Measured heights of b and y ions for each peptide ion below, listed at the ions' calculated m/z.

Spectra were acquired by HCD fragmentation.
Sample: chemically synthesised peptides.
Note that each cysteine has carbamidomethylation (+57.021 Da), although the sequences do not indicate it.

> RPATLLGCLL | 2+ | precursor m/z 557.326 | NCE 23
  982.550(37) b9
  869.466(100) b8
  789.454(1) y7
  709.436(13) b7
  688.406(2) y6
  652.414(34) b6
  575.322(5) y5
  539.330(11) b5
  491.779(65) b9^2
  462.238(7) y4
  435.237(57) b8^2
  405.217(5) y3
  355.221(3) b7^2
  326.711(3) b6^2
  325.198(2) b3
  254.161(1) b2
  245.186(37) y2
  132.102(14) y1

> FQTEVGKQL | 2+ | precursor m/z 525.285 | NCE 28
  918.468(6) b8
  902.494(3) y8
  774.436(100) y7
  673.388(14) y6
  662.314(2) b6
  605.293(3) b5
  544.345(23) y5
  506.225(5) b4
  459.738(8) b8^2
  451.751(4) y8^2
  445.277(24) y4
  388.255(5) y3
  387.721(2) y7^2
  377.182(9) b3
  276.134(67) b2
  260.160(7) y2
  132.102(8) y1

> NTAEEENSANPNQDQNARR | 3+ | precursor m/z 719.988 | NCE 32
  1098.540(4) y9
  1022.457(4) y18^2
  971.934(100) y17^2
  936.415(94) y16^2
  887.444(1) y7
  871.894(82) y15^2
  807.372(64) y14^2
  759.386(2) y6
  742.851(66) y13^2
  685.830(35) y12^2
  644.359(30) y5
  642.314(24) y11^2
  606.795(19) y10^2
  549.774(38) y9^2
  545.220(2) b5
  516.300(1) y4
  501.247(1) y8^2
  444.226(2) y7^2
  416.178(6) b4
  402.257(1) y3
  380.196(1) y6^2
  322.683(5) y5^2
  287.135(14) b3
  216.098(64) b2
  175.119(15) y1

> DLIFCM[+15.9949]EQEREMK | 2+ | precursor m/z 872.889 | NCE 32
  1403.575(32) y10
  1256.507(48) y9
  1096.476(31) y8
  702.291(18) y10^2
  628.757(17) y9^2
  342.202(77) b3
  229.118(100) b2
  147.113(14) y1

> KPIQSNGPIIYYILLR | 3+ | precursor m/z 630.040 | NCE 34
  1374.742(1) b12
  1211.678(5) b11
  1066.666(5) y8
  1048.615(21) b10
  953.582(36) y7
  935.531(62) b9
  840.498(100) y6
  725.394(47) b7
  677.434(83) y5
  668.373(3) b6
  606.343(1) b11^2
  554.330(3) b5
  524.811(2) b10^2
  514.371(50) y4
  468.269(3) b9^2
  467.298(5) b4
  420.753(2) y6^2
  411.727(6) b8^2
  401.287(23) y3
  363.201(8) b7^2
  339.239(6) b3
  288.203(12) y2
  226.155(4) b2
  175.119(19) y1

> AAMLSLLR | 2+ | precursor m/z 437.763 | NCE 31
  803.481(9) y7
  732.444(62) y6
  601.403(88) y5
  488.319(100) y4
  401.287(11) y3
  387.206(1) b4
  366.725(1) y6^2
  301.205(1) y5^2
  288.203(6) y2
  274.122(14) b3
  175.119(14) y1
  143.081(17) b2

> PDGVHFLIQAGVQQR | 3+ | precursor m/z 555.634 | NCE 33
  1135.589(4) b11
  1012.590(5) y9
  1007.531(4) b9
  899.506(23) y8
  879.472(35) b8
  786.422(64) y7
  784.421(9) y14^2
  766.388(52) b7
  658.363(100) y6
  653.304(49) b6
  648.862(5) y11^2
  587.326(88) y5
  568.298(4) b11^2
  530.305(13) y4
  506.236(37) b5
  504.269(15) b9^2
  440.240(13) b8^2
  431.236(29) y3
  383.698(47) b7^2
  369.177(4) b4
  329.685(5) y6^2
  327.156(64) b6^2
  303.178(9) y2
  270.108(3) b3
  253.622(12) b5^2
  213.087(5) b2
  175.119(18) y1

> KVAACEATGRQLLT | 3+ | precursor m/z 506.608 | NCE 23
  859.500(2) y8
  788.462(10) y7
  730.355(4) b7
  699.880(91) b13^2
  687.415(7) y6
  659.318(10) b6
  643.338(100) b12^2
  586.796(31) b11^2
  530.276(2) b5
  522.766(2) b10^2
  416.205(4) b8^2
  394.735(2) y7^2
  370.245(2) b4
  365.681(5) b7^2
  330.163(4) b6^2
  299.208(1) b3
  265.641(1) b5^2
  233.150(9) y2
  228.171(1) b2
  120.066(36) y1

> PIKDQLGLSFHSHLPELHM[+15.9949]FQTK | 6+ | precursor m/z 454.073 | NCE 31
  920.466(17) y7
  807.382(11) y6
  752.430(20) b7
  730.886(22) b13^2
  695.409(13) b6
  670.323(24) y5
  662.356(22) b12^2
  618.970(12) y15^3
  618.840(13) b11^2
  600.653(12) b16^3
  582.325(15) b5
  573.784(94) y9^2
  540.937(14) y13^3
  525.258(25) y8^2
  523.287(39) y4
  495.250(14) y12^3
  487.593(28) b13^3
  460.737(30) y7^2
  454.266(100) b4
  433.261(11) b8^2
  404.195(26) y6^2
  382.859(37) y9^3
  376.219(13) y3
  248.160(27) y2
  227.637(8) b4^2
  211.144(35) b2
  147.113(47) y1

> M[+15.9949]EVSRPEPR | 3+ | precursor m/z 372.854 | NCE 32
  498.267(57) y4
  485.259(34) y8^2
  420.738(78) y7^2
  401.214(4) y3
  376.154(1) b3
  371.204(100) y6^2
  327.688(8) y5^2
  277.085(2) b2
  272.172(85) y2
  249.637(11) y4^2
  175.119(22) y1

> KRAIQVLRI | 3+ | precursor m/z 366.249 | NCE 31
  628.414(27) y5
  597.383(15) b5
  500.355(100) y4
  484.822(12) y8^2
  469.325(23) b4
  401.287(93) y3
  356.240(13) b3
  288.203(75) y2
  285.203(5) b2
  235.166(13) b4^2
  178.624(4) b3^2
  132.102(14) y1

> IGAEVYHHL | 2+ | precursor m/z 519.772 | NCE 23
  925.453(83) y8
  907.442(7) b8
  868.431(31) y7
  797.394(31) y6
  770.383(8) b7
  668.352(41) y5
  633.324(3) b6
  569.283(42) y4
  470.261(12) b5
  463.230(100) y8^2
  454.225(21) b8^2
  434.719(50) y7^2
  406.220(16) y3
  399.201(6) y6^2
  371.193(20) b4
  269.161(17) y2
  242.150(22) b3
  171.113(30) b2
  132.102(1) y1

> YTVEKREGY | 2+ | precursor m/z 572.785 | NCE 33
  981.500(24) y8
  963.489(3) b8
  906.468(1) b7
  880.452(76) y7
  781.384(76) y6
  777.425(2) b6
  652.341(54) y5
  621.324(1) b5
  524.246(18) y4
  493.229(2) b4
  491.254(100) y8^2
  482.248(17) b8^2
  453.738(4) b7^2
  440.730(59) y7^2
  391.196(11) y6^2
  389.216(1) b6^2
  368.145(1) y3
  364.187(2) b3
  326.674(3) y5^2
  265.118(41) b2
  239.103(3) y2
  182.081(5) y1